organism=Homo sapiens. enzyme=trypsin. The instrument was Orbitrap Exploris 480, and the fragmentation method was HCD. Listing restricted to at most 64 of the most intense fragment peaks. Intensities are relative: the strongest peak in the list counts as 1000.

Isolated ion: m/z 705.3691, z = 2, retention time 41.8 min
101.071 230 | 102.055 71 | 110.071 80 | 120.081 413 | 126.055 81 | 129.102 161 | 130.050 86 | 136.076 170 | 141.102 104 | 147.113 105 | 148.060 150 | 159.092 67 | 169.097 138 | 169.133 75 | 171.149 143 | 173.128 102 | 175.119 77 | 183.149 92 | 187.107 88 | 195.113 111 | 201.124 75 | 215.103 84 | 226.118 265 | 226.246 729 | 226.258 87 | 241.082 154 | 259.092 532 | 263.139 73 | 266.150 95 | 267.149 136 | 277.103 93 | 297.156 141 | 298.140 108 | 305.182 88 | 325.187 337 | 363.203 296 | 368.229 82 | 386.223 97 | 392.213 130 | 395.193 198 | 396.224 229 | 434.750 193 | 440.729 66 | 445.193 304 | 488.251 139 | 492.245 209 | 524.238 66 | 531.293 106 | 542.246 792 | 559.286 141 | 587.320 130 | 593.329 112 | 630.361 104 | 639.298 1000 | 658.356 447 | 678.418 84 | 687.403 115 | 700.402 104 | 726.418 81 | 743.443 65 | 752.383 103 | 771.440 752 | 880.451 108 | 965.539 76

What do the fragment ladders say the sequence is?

Precursor at m/z 705.3691 and 2+, hence neutral mass 1408.724 Da.

y ladder, read from the C-terminal end, beginning with water plus a proton (19.018):
y1 148.060: +129.042 = E
y2 277.103: +129.043 = E
y4 445.193: +168.090 = a gap that may be A + P (this step gives no order)
y5 542.246: +97.053 = P
y6 639.298: +97.052 = P
y7 752.383: +113.085 = L/I
Taking the last y ion from MH+ leaves 657.35 = an open gap

b series, read from the N-terminus, beginning at a proton (1.007):
b2 169.097: +168.090 = a gap that may be A + P (this step gives no order)
b3 297.156: +128.059 = Q
b4 396.224: +99.068 = V
b5 559.286: +163.062 = Y
b6 658.356: +99.070 = V
b7 771.440: +113.084 = L/I
b9 965.539: +194.099 = a gap that may be G + H, or P + P (this step gives no order)

From these steps alone: [168.090 Da]QVYVLPP[168.090 Da]EE. Any L could be I.

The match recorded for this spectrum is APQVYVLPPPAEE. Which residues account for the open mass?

- AP: calculated 168.090, observed 168.090
- PA: calculated 168.090, observed 168.090
Total: 1408.724 Da calculated, 1408.724 Da from the precursor.

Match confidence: confident, 99%
Ion assignments:
  101.071 imm(Q)
  102.055 imm(E)
  130.050 y1-H2O
  136.076 imm(Y)
  141.102 a2
  148.060 y1
  169.097 b2
  195.113 int(PP)
  226.118 int(PQ)
  259.092 y2-H2O
  263.139 int(VY)
  266.150 int(PPA)
  277.103 y2
  297.156 b3
  298.140 int(PAE)
  325.187 int(PQV)
  363.203 int(PPPA)
  368.229 a4
  395.193 int(PPAE)
  396.224 b4
  445.193 y4
  488.251 int(PQVY)
  492.245 int(PPPAE)
  524.238 y5-H2O
  531.293 a5
  542.246 y5
  559.286 b5
  587.320 int(PQVYV)
  630.361 a6
  639.298 y6
  658.356 b6
  700.402 int(PQVYVL)
  743.443 a7
  752.383 y7
  771.440 b7
  965.539 b9